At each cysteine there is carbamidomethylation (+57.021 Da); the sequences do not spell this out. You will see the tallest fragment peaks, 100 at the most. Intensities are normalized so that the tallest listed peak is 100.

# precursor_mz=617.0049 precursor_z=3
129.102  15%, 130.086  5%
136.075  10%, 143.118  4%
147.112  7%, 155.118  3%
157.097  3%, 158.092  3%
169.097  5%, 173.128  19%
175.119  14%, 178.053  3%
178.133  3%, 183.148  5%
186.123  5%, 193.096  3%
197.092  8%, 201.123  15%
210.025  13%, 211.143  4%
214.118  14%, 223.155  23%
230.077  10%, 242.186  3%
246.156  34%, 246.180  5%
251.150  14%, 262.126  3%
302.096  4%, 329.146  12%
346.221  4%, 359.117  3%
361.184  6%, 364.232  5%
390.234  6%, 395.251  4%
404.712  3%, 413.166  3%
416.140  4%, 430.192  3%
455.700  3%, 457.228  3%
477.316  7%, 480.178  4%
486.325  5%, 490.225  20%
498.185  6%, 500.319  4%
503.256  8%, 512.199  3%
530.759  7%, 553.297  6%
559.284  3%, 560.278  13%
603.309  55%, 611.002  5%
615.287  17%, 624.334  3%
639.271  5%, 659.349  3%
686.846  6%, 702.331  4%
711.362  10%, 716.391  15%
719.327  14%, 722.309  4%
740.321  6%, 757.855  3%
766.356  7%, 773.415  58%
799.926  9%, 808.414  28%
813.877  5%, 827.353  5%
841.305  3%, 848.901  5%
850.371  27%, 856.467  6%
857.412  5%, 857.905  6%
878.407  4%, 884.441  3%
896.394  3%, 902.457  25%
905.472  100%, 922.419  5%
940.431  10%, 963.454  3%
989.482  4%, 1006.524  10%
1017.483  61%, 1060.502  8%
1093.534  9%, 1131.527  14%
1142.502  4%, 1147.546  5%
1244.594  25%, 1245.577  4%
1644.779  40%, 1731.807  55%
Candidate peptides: {"HILLKPSPIMTDEQAR": "99%"}
Modified residues: none
Chemical formula: C81H137N23O24S
Precursor error: +0.1 ppm
Bonds covered: 13 of 15
Order taken from the database: T11-D12, E13-Q14
Peaks accounted for: 246.156 y2, 850.371 y7, 1244.594 y11, 223.155 a2, 719.327 y6, 251.150 b2, 175.119 y1, 329.146 internal EQA, 799.926 y14²⁺, 503.256 y4, 1060.502 y9, 477.316 b4, 530.759 y9²⁺, 856.467 y15²⁺, 686.846 y12²⁺, 364.232 b3, 611.002 parent-H2O³⁺, 1147.546 y10, 500.319 b9²⁺, 395.251 b7²⁺, 346.221 b3-H2O, 963.454 y8, 158.092 y1-NH3

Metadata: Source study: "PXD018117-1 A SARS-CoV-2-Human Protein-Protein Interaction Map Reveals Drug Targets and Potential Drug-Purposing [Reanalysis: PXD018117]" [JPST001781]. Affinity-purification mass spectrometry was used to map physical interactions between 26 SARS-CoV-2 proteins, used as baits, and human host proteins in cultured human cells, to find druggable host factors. Protease for the digest: trypsin. Recorded on Q Exactive Plus.